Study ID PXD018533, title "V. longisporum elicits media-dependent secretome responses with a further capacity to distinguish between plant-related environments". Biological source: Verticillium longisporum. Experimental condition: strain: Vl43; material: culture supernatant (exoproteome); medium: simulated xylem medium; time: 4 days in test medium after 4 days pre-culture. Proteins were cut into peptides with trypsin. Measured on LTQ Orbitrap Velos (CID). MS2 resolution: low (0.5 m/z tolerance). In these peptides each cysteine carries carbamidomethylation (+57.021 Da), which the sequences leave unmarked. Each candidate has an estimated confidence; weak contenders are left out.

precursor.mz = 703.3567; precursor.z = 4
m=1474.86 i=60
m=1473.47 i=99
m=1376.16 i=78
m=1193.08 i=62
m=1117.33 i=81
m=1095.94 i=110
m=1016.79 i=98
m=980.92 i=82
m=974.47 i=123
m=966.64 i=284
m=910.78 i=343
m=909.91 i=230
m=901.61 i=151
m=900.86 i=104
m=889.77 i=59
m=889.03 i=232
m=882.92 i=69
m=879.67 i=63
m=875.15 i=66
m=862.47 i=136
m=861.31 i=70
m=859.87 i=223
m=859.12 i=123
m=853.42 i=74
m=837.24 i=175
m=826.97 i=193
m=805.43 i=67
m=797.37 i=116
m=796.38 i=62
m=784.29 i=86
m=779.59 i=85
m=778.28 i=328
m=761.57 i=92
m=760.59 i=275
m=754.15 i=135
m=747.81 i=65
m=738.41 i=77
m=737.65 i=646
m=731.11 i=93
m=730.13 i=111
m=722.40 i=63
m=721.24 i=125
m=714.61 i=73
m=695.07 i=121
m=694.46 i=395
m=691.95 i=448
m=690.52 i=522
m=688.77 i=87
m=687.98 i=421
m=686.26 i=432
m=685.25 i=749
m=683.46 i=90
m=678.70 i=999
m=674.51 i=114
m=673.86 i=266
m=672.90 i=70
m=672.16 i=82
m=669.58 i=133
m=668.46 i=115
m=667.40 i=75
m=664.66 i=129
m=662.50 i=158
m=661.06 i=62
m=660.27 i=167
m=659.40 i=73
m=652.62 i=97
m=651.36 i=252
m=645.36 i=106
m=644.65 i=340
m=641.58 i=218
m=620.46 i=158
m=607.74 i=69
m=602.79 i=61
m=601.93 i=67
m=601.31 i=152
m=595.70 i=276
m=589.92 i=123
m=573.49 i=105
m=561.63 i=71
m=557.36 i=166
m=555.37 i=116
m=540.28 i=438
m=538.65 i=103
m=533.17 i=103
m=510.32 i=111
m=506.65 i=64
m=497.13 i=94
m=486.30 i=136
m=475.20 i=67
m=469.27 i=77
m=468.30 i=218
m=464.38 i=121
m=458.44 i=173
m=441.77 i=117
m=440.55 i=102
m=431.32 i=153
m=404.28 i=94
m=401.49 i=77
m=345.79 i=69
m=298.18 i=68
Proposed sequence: VPFLGLHYFDGAGVPTFLTGTSEADAK
Probability correct: 0.90
Share of listed intensity explained: 20%
Residues whose order the peaks leave open: V1-Y8, F9-A12, P15-F17, A24-K27
Assigned peaks: 404.28 -> y4+; 533.17 -> y5+; 620.46 -> y6+; 721.24 -> y7+; 778.28 -> y8+; 669.58 -> y13++; 464.38 -> b8++; 659.40 -> b12++; 687.98 -> b13++; 737.65 -> b14++; 909.91 -> b17++; 966.64 -> b18++; 1095.94 -> b21++; 861.31 -> y9-H2O+; 862.47 -> y9-NH3+; 974.47 -> y10-H2O+; 722.40 -> y7+ iso1